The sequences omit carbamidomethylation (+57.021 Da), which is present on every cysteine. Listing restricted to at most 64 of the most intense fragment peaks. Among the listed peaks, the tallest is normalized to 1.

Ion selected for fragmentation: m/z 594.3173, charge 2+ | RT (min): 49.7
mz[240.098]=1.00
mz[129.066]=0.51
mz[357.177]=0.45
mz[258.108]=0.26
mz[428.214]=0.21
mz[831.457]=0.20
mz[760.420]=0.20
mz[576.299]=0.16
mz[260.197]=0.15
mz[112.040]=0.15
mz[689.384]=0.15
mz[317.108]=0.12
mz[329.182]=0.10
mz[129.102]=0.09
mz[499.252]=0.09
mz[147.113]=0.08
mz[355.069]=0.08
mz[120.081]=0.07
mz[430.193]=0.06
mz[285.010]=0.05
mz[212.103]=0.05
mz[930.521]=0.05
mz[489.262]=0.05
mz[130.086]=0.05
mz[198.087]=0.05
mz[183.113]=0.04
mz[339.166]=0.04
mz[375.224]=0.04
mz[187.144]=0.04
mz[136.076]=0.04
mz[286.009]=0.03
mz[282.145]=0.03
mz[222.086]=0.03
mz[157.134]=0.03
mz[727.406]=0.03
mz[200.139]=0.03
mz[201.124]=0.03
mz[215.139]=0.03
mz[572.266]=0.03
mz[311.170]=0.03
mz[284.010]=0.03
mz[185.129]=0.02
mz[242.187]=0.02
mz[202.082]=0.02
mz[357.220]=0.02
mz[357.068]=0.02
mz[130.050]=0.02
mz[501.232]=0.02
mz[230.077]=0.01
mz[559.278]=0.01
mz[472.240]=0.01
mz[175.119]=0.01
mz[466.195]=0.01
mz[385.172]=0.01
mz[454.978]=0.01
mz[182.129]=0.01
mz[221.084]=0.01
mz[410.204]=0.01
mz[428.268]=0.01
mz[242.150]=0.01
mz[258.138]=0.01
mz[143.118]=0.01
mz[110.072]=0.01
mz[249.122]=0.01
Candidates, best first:
1. [Acetyl]-SQVAAISNDLK (99%)
PTMs: acetylation on the N-terminus | Theoretical neutral mass: 1186.6194 Da | Explained intensity: 72% | Cleavages seen: 10 of 10 | From protein: Neurofilament light polypeptide (NEFL, P07196) | Protein positions: 74-84 | Taxon: Homo sapiens | Order not shown by the fragments: none
Ion assignments: 129.10: y1-H2O, 130.05: b1, 130.09: y1-NH3, 147.11: y1, 157.13: internal AI-CO, 183.11: internal IS-H2O, 185.13: internal AI, 201.12: internal IS, 202.08: internal SN, 230.08: internal ND, 240.10: b2-H2O, 242.15: internal VAA, 242.19: y2-H2O, 258.11: b2, 260.20: y2, 317.11: internal SND, 329.18: a3, 339.17: b3-H2O, 357.18: b3, 375.22: y3, 410.20: b4-H2O, 428.21: b4, 430.19: internal ISND, 472.24: y4-NH3, 489.26: y4, 499.25: b5, 559.28: y5-NH3, 576.30: y5, 689.38: y6, 760.42: y7, 831.46: y8, 930.52: y9

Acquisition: organism=Homo sapiens. Peptides were fragmented with HCD.